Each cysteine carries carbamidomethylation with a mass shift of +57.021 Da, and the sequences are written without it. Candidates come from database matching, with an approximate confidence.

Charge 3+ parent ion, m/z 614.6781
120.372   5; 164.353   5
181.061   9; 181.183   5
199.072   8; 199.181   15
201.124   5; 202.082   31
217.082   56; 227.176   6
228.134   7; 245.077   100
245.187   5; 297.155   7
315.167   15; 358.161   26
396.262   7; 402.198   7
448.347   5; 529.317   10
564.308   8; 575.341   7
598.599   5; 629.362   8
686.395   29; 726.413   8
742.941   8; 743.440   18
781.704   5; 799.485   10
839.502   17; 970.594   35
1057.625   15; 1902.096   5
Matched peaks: 245.187 y2, 575.341 y5, 970.594 y9, 1057.625 y10, 529.317 y10++, 686.395 y13++, 742.941 y14++, 799.485 y15++, 245.077 b2, 358.161 b3, 227.176 y2-H2O, 217.082 a2, 201.124 internal IS, 202.082 internal SN, 228.134 internal NL, 297.155 internal ISN-H2O, 315.167 internal ISN, 396.262 internal PIGK, 402.198 internal SNLS
Best match: DELISNLSPIGKKSDIL
Conf.: 0.90
Calculated monoisotopic mass: 1841.0146 Da
Bonds covered: 7 of 16
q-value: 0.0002
Source protein: Titin homolog (LOC113500926, A0A7E5WB68)
Residues: 74-90

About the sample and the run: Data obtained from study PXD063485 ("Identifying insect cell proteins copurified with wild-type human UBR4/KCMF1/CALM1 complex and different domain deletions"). organism=Trichoplusia ni. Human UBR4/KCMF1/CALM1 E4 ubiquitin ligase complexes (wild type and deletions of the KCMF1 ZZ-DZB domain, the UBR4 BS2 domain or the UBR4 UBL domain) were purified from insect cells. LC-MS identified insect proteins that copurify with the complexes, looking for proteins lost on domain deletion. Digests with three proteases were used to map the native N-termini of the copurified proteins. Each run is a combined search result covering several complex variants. Experimental condition: strain: High Five cells; material: purified recombinant human UBR4/KCMF1/CALM1 complex with copurified insect proteins; extract: HisTrap affinity and size-exclusion purification. The protease used was Asp-N. Instrument: Orbitrap Exploris 480, HCD.